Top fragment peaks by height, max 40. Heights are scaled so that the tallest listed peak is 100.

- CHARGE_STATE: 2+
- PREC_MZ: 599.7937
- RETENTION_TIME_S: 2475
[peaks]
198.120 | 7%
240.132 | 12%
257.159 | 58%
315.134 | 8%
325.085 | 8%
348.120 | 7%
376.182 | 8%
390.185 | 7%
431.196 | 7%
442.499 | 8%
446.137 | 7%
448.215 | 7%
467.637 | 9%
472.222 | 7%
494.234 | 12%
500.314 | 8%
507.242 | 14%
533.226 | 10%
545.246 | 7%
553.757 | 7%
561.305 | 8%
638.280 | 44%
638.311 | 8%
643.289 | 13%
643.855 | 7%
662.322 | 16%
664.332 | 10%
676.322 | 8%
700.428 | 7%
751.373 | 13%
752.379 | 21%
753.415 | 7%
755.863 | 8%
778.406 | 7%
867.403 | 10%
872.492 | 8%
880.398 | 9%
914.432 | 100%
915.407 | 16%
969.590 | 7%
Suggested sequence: (+57.02)-NIYLMDTSGK 0.35
Observed mass: 1197.573 Da
Annotated peaks: 507.242 y(5), 638.280 y(6), 751.373 y(7), 376.182 y(7)++, 914.432 y(8), 448.215 b(3), 561.305 b(4), 431.196 b(3)-NH3, 257.159 a(2), 348.120 int MDT

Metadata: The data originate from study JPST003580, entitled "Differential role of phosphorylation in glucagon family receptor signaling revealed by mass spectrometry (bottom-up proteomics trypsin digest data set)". Source organism: Homo sapiens. Sample details: strain: FreeStyle 293-F; material: cells; treatment: biotinylated GCGR antagonist; dose: 1 µM; time: 10 min. Proteolysis was carried out with trypsin.